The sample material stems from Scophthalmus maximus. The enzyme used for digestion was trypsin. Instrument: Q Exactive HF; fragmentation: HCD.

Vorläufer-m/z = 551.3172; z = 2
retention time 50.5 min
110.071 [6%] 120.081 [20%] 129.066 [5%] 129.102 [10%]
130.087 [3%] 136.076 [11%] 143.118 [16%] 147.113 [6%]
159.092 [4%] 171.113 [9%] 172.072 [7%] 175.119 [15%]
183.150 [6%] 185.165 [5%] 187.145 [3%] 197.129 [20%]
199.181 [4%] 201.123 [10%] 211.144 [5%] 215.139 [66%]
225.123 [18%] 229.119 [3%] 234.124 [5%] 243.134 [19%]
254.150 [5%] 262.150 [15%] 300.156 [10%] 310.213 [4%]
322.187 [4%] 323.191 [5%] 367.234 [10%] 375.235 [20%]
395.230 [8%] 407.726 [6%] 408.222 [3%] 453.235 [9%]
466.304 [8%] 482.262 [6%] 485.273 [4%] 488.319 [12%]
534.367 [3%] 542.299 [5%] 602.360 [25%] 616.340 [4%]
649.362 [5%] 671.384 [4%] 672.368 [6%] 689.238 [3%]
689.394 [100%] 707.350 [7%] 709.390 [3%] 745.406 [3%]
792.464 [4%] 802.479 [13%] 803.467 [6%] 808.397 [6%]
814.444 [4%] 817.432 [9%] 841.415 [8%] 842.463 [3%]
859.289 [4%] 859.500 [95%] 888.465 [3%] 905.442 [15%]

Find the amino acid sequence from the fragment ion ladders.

At charge 2+, a precursor m/z of 551.3172 gives a neutral mass of 1100.620 Da.

The y ladder begins at 19.018 (water plus a proton) and is read from the C-terminus:
y1 175.119: +156.101 = R
y2 262.150: +87.031 = S
y3 375.235: +113.085 = L/I
y4 488.319: +113.084 = L/I
y5 602.360: +114.041 = N
y6 689.394: +87.034 = S
y7 802.479: +113.085 = L/I
y8 859.500: +57.021 = G
Final y -> MH+: 242.13 = possibly E + L/I, or K + N

Stepping through the b ions from the N-terminus, beginning from a proton (1.007):
b2 243.134: +242.127 = possibly E + L/I, or K + N
b3 300.156: +57.022 = G

Result: {242.127}GLSNLLSR, incomplete where a mass is shown. Leu and Ile weigh the same, so both are written L.

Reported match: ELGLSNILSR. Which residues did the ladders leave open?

- EL: calculated 242.127, observed 242.127
The peptide's calculated mass is 1100.619 Da.

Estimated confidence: firm
Assigned peaks: {"int. LG-28": 143.118, "int. LG": 171.113, "y1": 175.119, "int. LS": 201.123, "a2": 215.139, "b2-18": 225.123, "b2": 243.134, "y2": 262.150, "b3": 300.156, "y3": 375.235, "b4-18": 395.230, "b5-18": 482.262, "y4": 488.319, "y5": 602.360, "y6-18": 671.384, "y6-17": 672.368, "y6": 689.394, "b7-18": 709.390, "y7": 802.479, "y8": 859.500}